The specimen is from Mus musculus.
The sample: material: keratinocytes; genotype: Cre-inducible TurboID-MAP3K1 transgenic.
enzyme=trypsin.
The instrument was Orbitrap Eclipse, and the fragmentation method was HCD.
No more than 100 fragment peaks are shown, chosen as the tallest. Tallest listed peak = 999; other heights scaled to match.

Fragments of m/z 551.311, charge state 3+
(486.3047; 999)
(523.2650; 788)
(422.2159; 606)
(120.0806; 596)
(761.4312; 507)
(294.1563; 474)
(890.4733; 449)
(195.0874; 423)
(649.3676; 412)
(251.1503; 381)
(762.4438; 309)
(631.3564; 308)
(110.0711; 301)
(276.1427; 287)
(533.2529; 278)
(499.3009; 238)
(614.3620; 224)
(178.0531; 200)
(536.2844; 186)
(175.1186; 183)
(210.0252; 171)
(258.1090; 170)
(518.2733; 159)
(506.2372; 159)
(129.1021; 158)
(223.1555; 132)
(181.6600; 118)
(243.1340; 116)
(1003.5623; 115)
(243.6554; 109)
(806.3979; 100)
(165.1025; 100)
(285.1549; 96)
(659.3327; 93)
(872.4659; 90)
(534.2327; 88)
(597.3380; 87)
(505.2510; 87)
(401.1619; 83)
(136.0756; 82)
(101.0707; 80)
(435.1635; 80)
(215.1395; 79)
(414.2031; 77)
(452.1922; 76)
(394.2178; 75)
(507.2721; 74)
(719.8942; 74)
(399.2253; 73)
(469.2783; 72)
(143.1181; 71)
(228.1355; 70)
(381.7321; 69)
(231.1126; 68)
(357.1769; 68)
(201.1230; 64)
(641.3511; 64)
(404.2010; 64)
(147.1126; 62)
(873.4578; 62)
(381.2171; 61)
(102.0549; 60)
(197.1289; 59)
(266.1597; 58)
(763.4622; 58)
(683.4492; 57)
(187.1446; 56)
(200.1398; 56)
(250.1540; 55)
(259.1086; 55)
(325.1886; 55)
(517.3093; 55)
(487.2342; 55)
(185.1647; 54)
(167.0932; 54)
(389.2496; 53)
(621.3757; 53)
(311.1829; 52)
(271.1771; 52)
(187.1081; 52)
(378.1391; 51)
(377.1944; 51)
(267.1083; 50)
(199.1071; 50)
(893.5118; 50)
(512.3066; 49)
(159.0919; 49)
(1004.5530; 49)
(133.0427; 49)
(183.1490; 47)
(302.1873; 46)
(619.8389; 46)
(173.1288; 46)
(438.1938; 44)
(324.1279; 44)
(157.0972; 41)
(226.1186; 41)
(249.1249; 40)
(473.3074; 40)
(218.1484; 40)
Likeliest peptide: HLPTSIIEFQPTLR (prob. 99%)
Monoisotopic mass: 1650.9093 Da
Order taken from the database: H1-L2, P3-S5, T12-L13
Labelled peaks:
175.1186 y1
389.2496 y3
486.3047 y4
243.6554 y4++
614.3620 y5
761.4312 y6
381.2171 y6++
890.4733 y7
1003.5623 y8
251.1503 b2
536.2844 b5
649.3676 b6
325.1886 b6++
762.4438 b7
381.7321 b7++
271.1771 y2-NH3
469.2783 y4-NH3
597.3380 y5-NH3
872.4659 y7-H2O
873.4578 y7-NH3
518.2733 b5-H2O
631.3564 b6-H2O
223.1555 a2
621.3757 a6
173.1288 int. SI-CO
187.1446 int. TL-CO
197.1289 int. TL-H2O
199.1071 int. PT
201.1230 int. SI
215.1395 int. TL
226.1186 int. QP
243.1340 int. IE
399.2253 int. LPTS
512.3066 int. PTSII
641.3511 int. PTSIIE
101.0707 Imm-Q
102.0549 Imm-E
110.0711 Imm-H
120.0806 Imm-F